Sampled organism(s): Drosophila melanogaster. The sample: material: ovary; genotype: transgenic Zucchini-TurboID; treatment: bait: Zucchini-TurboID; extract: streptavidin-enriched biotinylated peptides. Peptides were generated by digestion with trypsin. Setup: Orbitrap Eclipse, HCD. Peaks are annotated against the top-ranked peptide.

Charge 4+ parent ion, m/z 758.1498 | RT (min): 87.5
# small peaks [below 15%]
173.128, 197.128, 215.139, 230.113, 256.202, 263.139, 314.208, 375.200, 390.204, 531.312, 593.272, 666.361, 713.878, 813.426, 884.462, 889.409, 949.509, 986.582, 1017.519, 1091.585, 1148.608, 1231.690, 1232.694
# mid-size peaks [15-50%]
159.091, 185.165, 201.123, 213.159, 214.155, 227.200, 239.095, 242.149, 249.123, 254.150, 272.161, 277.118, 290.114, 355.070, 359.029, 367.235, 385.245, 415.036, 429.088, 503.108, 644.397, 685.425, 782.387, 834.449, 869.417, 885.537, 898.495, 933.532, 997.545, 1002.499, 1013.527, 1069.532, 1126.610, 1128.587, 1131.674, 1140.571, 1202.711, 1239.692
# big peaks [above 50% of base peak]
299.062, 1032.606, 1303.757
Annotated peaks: 254.150 b3-H2O, 272.161 b3, 375.200 y3, 666.361 y5, 713.878 y12++, 813.426 y6, 834.449 y14++, 884.462 y7, 997.545 y8, 1013.527 y17++, 1128.587 y9
Possible identities:
* ASLYNAVTLAETQQLANLMLAFYKNNK, 0.90
Modified residues: none
Cleavages seen: 10 of 26
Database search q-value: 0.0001
Species: Drosophila melanogaster
Precursor neutral mass: 3028.570 Da